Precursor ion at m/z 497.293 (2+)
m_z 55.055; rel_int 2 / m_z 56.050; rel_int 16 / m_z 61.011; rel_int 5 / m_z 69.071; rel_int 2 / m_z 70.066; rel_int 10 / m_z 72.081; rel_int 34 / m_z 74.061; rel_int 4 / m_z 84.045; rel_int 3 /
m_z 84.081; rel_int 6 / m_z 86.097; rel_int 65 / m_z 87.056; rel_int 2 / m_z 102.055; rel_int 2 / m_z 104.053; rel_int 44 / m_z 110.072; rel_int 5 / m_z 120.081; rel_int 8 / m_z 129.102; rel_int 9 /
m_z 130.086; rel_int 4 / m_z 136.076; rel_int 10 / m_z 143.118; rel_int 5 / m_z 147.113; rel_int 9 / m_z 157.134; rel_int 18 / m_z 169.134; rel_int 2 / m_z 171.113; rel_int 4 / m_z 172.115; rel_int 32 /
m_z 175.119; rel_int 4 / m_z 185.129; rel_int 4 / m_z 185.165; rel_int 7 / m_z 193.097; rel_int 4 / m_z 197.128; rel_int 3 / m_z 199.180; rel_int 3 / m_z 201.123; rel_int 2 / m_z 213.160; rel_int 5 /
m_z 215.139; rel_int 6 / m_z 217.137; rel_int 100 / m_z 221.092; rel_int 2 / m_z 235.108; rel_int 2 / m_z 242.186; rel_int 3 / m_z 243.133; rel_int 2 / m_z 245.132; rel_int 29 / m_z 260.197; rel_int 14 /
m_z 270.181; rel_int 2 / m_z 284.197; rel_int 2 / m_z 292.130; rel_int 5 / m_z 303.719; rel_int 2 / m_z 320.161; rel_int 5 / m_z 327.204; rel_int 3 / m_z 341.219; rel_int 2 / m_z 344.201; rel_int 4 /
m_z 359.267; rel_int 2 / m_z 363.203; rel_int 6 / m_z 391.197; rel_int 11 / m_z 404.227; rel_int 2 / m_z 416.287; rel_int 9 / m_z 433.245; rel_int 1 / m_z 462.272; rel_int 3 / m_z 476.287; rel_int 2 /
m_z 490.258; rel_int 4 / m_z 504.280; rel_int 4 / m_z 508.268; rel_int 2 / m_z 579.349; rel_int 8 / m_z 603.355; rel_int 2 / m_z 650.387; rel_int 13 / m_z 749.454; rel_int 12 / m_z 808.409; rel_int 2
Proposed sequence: MLVAYGVLK (almost certain, 99%)
PTMs: none
Elemental formula: C47H80N10O11S
Monoisotopic mass: 992.5729 Da
Matched intensity: 72%
Bonds covered: 7 of 8
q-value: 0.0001
Observed mass: 992.571 Da
Residues the ladder does not order: M1-L2
Fragment ions:
y1	147.11
y2	260.20
y3	359.27
y4	416.29
y5	579.35
y6	650.39
y7	749.45
b2	245.13
b3	344.20
y1-H2O	129.10
y1-NH3	130.09
y2-H2O	242.19
a2	217.14
int. VA-CO	143.12
int. VA	171.11
int. LV-CO	185.17
int. YG-CO	193.10
int. LV	213.16
int. YG	221.09
int. AY	235.11
int. GVL	270.18
int. LVA	284.20
int. AYG	292.13
int. YGV	320.16
int. VAYG	391.20
int. YGVL	433.25
immonium V	72.08
immonium K-NH3	84.08
immonium L/I	86.10
immonium M	104.05
immonium Y	136.08

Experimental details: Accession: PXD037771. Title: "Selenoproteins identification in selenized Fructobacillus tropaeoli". Species: Fructobacillus tropaeoli. Sample conditions: strain: CRL 2034; material: cell-free extract; medium: MRSf; time: 24 h growth; extract: size-exclusion chromatography selenium peak fraction, trypsin digest. Proteins were subjected to digestion with trypsin. The measurements used Q Exactive HF as the mass spectrometer and HCD for fragmentation.